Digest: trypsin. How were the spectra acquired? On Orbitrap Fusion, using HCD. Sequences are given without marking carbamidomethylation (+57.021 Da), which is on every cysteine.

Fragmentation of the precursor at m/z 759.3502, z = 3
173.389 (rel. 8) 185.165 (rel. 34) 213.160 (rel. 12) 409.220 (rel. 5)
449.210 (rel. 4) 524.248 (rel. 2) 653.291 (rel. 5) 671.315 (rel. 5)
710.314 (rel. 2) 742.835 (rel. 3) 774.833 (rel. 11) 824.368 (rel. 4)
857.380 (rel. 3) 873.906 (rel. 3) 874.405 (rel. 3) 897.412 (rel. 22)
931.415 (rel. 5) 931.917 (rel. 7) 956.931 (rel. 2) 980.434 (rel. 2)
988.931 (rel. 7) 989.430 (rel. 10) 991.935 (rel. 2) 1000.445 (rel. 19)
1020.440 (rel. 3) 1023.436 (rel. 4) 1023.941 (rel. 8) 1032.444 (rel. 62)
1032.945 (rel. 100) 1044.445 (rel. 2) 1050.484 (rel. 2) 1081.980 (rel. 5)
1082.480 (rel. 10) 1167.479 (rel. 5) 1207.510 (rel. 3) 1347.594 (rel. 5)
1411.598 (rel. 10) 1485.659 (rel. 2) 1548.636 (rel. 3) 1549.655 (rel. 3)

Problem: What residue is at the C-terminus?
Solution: The residue is arginine (R).

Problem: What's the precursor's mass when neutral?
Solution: Subtract 1.00728 from the m/z and multiply the result by 3: 2275.029 Da.

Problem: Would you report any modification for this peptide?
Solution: Modified: yes (deamidation on N4 and oxidation on M12).

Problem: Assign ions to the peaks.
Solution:
mz,ion
1032.945,y17++ iso1
1032.444,y17++
185.165,a2
897.412,y7
1000.445,y17-CH4SO++
213.160,b2
774.833,y12++
1411.598,y11
1082.480,y18++ iso1
989.430,y16++ iso1
1023.941,y17-NH3++
988.931,y16++
931.917,y15++ iso1
671.315,y5
1081.980,y18++
1347.594,y11-CH4SO
409.220,y3
931.415,y15++
1023.436,y17-H2O++
824.368,y13++
449.210,y7++
874.405,y14++ iso1
742.835,y12-CH4SO++
1207.510,y9
873.906,y14++
1044.445,y8
956.931,y16-CH4SO++
524.248,y4

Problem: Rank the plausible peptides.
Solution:
1. LVSN[+0.9840]DVVHGFYM[+15.9949]PEFDFSR (0.98)

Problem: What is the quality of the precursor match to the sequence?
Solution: m/z calculated: 759.3491. Resulting error: +1.4 ppm.

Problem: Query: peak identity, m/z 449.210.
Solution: Peak at m/z 449.210, assigned y7++: the last 7 residues (PEFDFSR), charge 2+.

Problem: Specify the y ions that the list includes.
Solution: y3, y4, y5, y7, y8, y9, y11, y12, y13, y14, y15, y16, y17 and y18.

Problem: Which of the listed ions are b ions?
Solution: b2.